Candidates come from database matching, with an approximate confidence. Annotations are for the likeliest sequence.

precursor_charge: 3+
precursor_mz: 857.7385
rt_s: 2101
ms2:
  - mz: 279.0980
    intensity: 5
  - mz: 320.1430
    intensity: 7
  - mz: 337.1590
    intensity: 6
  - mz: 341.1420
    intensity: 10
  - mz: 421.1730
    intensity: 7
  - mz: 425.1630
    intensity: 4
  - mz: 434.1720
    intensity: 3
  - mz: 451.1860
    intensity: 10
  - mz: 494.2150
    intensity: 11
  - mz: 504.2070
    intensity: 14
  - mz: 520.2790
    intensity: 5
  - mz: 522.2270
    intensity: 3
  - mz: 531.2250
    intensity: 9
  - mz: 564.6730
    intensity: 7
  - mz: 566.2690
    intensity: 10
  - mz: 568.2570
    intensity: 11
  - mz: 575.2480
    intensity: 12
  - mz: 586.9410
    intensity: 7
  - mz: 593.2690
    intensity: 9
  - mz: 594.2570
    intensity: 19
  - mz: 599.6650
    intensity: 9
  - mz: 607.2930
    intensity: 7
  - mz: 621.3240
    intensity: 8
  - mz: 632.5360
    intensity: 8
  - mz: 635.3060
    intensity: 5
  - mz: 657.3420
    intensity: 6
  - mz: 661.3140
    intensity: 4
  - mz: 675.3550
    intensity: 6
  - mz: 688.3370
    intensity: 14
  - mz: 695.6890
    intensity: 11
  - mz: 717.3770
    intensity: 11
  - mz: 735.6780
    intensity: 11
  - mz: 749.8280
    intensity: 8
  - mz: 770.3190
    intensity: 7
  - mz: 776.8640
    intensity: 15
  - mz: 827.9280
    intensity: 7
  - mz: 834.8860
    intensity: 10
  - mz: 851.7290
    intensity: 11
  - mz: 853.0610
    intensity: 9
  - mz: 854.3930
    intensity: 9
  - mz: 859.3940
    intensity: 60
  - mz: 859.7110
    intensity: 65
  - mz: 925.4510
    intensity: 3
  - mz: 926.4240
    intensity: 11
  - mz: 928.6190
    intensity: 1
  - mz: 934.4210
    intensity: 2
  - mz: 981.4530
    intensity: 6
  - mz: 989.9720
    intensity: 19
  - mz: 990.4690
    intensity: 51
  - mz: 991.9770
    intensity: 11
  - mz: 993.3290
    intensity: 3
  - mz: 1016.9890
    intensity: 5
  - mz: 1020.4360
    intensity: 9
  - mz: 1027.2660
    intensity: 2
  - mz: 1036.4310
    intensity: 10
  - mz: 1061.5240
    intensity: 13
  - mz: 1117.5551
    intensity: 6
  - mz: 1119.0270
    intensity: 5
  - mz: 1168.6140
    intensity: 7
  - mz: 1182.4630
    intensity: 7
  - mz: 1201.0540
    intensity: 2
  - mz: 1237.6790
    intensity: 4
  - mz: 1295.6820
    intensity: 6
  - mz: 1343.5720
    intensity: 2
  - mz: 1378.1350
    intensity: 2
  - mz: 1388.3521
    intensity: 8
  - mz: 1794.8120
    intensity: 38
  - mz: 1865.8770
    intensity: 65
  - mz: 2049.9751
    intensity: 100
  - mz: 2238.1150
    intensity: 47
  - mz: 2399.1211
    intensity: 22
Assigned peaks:
m/z 421.1730: internal YDAA
m/z 434.1720: internal NTSM
m/z 451.1860: b4
m/z 504.2070: b5-H2O
m/z 522.2270: b5
m/z 575.2480: b6-H2O
m/z 593.2690: b6
m/z 657.3420: y5-H2O
m/z 675.3550: y5
m/z 688.3370: b7-H2O
m/z 851.7290: precursor-H2O+++
m/z 981.4530: y17-NH3++
m/z 989.9720: y17++
m/z 1016.9890: y18-NH3++
m/z 1794.8120: y15
m/z 1865.8770: y16
m/z 2049.9751: y18
m/z 2399.1211: y21
Likeliest peptide: ATYDAAIAENTSMSDELIQERDK (0.90)
PTMs: none | Molecular formula: C106H171N29O43S | Calculated monoisotopic mass: 2570.1806 Da | Intensity explained: 37%

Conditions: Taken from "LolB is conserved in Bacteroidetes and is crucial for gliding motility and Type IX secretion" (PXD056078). The sample was sourced from Flavobacterium johnsoniae. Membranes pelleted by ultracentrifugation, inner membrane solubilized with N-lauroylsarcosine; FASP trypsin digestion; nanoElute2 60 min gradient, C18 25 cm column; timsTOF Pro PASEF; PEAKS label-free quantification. The enzyme used for digestion was trypsin. Acquisition instrument: timsTOF Pro.